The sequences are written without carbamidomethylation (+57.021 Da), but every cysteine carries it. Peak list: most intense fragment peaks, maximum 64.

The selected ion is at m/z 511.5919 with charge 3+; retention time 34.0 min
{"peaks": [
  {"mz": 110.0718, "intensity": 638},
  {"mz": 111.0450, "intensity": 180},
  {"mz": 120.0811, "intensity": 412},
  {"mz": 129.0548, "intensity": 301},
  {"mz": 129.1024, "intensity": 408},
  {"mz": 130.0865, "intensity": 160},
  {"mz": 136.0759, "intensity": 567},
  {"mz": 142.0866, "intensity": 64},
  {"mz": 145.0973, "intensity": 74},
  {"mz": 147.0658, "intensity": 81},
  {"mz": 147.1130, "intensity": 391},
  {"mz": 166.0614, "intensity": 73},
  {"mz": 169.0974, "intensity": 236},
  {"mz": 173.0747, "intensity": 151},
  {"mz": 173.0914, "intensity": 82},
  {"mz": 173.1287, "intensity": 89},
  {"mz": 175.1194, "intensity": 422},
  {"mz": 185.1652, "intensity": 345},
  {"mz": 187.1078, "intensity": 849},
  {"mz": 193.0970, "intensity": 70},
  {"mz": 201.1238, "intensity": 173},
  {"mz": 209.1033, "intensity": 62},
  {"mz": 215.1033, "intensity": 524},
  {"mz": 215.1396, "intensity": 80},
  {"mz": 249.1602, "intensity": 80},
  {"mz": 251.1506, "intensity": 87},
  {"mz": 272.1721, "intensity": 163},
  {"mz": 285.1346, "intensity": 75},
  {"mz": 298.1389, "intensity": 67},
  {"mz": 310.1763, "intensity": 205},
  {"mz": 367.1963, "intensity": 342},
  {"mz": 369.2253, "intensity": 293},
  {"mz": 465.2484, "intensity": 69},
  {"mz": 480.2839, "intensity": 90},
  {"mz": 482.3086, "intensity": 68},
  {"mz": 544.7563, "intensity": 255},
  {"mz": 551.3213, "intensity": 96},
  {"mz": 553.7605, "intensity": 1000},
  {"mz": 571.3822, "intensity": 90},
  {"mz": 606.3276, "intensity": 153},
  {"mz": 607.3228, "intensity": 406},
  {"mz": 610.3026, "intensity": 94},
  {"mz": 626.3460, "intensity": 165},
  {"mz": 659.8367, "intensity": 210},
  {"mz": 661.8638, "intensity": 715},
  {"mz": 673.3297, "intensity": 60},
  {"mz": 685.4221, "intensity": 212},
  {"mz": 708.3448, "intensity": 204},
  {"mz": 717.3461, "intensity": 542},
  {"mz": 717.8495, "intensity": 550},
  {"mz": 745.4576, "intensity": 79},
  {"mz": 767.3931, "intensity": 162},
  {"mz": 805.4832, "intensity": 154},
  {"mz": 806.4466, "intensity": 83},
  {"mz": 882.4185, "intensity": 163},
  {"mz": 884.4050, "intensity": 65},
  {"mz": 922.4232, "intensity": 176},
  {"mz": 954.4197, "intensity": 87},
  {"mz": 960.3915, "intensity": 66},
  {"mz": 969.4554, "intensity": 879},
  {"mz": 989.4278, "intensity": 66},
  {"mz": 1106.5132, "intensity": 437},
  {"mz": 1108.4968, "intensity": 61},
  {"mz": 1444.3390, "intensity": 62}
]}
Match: VDVIHSDTDALGYK
Match confidence: 99%
Modifications: none | Molecular formula: C67H105N17O24 | Theoretical neutral mass: 1531.7518 Da | Precursor error: +1.3 ppm | Intensity explained: 58% | Backbone bonds with an ion: 12 of 13
Fragment ions: 553.7605 -> y10(2+), 969.4554 -> y9, 187.1078 -> a2, 110.0718 -> imm. H, 136.0759 -> imm. Y, 717.8495 -> y13(2+)+i, 717.3461 -> y13(2+), 215.1033 -> b2, 1106.5132 -> y10, 129.1024 -> y1-H2O, 147.1130 -> y1, 367.1963 -> y3, 544.7563 -> y10-H2O(2+), 659.8367 -> y12(2+), 310.1763 -> y2, 708.3448 -> y13-H2O(2+), 882.4185 -> y8, 767.3931 -> y7, 130.0865 -> y1-NH3, 551.3213 -> y5, 610.3026 -> y11(2+), 480.2839 -> y4, 251.1506 -> IH internal, 465.2484 -> DVIH internal

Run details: Sample from Homo sapiens. The technique used to fragment the peptides was HCD.